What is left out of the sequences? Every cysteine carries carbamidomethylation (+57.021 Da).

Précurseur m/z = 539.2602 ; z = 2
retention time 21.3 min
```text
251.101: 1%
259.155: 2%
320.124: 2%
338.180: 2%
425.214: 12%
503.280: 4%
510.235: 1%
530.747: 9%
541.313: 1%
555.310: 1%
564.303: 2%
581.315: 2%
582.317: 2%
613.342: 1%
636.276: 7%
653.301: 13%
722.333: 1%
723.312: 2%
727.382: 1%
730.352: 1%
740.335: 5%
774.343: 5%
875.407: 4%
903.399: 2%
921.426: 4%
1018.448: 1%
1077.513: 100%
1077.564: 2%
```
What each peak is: y2 (338.180), y3 (425.214), y6 (774.343), y7 (921.426), b5 (653.301), b6 (740.335), b7 (903.399), b5-NH3 (636.276), b6-H2O (722.333), b6-NH3 (723.312), a7 (875.407), p-NH3^2 (530.747), p (1077.513)
Best hit: RFAYDSYR (prob. 99%)
Mods: none; Calculated mass: 1076.5039 Da; Precursor mass error: +1.8 ppm; Share of listed intensity explained: 88%; Backbone bonds with an ion: 5 of 7; Organism: Caulobacter vibrioides; Observed mass: 1076.506 Da

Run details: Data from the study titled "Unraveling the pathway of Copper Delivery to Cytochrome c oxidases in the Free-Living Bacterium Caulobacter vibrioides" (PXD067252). This one is from Caulobacter vibrioides NA1000. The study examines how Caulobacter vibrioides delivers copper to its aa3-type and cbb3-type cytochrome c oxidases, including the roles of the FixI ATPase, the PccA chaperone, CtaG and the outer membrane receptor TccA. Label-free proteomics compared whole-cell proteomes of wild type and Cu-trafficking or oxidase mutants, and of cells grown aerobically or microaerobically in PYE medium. The sample: strain: NA1000; material: whole cells. Proteins were subjected to digestion with trypsin. Tandem mass spectra were obtained on timsTOF Pro.